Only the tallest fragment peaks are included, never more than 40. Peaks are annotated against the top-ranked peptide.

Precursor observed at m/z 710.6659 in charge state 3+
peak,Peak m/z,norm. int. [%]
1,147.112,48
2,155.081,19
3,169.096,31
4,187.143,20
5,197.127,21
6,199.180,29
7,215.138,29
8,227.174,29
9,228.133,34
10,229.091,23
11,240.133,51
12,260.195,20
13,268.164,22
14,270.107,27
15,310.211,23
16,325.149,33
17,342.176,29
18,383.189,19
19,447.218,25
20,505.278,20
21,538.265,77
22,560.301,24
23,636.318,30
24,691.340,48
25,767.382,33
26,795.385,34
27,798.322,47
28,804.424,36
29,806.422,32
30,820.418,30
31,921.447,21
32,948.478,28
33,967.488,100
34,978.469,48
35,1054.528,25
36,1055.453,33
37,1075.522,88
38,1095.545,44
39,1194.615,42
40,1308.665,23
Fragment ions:
* 147.112 = y1+
* 260.195 = y2+
* 505.278 = y4+
* 636.318 = y5+
* 806.422 = y7+
* 921.447 = y8+
* 978.469 = y9+
* 1075.522 = y10+
* 538.265 = y10++
* 1055.453 = b10+
* 240.133 = b2-H2O+
* 169.096 = b3-H2O++
* 268.164 = internal PAV
* 270.107 = internal DPG
* 383.189 = internal PAVD
First choice: EKPAVDDNADPGDGLMNMLK (90%)
Mods: none | Chemical formula: C88H144N24O33S2 | Precursor error: -0.5 ppm | Intensity explained: 41% | Bonds covered: 8 of 19 | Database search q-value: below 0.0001 | Taxon: Sparus aurata | Measured neutral mass: 2128.976 Da | Order not shown by the fragments: E1-D10, G14-L15, N17-M18

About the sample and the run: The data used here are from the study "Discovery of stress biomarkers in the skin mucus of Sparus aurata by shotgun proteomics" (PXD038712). The sample derives from Sparus aurata. Sample conditions: material: skin mucus; treatment: hypoxia. Peptides were produced with trypsin as the protease. The instrument in this experiment was Q Exactive.